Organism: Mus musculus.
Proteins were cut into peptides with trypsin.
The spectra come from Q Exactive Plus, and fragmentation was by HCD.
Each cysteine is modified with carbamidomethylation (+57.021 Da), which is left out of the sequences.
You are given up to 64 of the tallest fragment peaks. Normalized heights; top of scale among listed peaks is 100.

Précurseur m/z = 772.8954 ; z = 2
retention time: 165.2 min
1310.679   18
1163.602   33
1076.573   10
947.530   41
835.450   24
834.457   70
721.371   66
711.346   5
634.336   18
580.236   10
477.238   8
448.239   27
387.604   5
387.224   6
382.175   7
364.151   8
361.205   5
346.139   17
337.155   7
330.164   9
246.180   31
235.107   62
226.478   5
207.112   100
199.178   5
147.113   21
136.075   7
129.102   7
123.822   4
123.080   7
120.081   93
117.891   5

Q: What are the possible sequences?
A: {"SFFSEIISSVSDVK": "confident, 99%"}

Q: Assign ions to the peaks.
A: 147.113 = y1, 246.180 = y2, 361.205 = y3, 448.239 = y4, 634.336 = y6, 721.371 = y7, 834.457 = y8, 947.530 = y9, 1076.573 = y10, 1163.602 = y11, 1310.679 = y12, 235.107 = b2, 382.175 = b3, 711.346 = b6, 129.102 = y1-H2O, 580.236 = b5-H2O, 207.112 = a2, 330.164 = int(SEI), 346.139 = int(FSE-H2O), 364.151 = int(FSE), 387.224 = int(ISSV), 120.081 = imm. F

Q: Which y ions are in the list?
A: y1, y2, y3, y4, y6, y7, y8, y9, y10, y11 and y12.

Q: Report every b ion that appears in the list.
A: b2, b3 and b6.

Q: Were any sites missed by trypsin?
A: Missed cleavages: none.